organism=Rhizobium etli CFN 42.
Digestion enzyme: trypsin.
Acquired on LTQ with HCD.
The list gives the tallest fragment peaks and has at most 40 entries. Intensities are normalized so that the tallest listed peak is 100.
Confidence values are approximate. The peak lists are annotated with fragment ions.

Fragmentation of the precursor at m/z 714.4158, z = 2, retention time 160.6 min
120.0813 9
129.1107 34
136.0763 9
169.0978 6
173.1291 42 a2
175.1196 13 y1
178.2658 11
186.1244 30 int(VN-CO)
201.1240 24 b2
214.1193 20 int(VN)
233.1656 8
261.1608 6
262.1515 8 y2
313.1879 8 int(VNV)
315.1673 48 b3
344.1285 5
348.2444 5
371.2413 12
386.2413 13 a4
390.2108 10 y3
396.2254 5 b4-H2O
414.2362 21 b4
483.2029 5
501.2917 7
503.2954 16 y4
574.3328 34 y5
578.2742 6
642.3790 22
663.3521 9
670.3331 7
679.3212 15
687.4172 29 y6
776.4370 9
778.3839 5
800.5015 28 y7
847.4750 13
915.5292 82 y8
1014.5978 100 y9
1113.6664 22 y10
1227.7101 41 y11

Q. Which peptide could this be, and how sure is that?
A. TVNVVDLLALQSR (99%)

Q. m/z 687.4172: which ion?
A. The identity of the m/z 687.4172 peak is y6: the last 6 residues (LALQSR), charge 1+.

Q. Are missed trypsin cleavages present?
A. There are none.

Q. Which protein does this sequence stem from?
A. Probable phosphoketolase (RHE_CH03442, Q2K4N7), residues 658 to 670.

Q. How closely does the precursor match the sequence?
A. Calculated m/z: 714.4145; error: +1.9 ppm.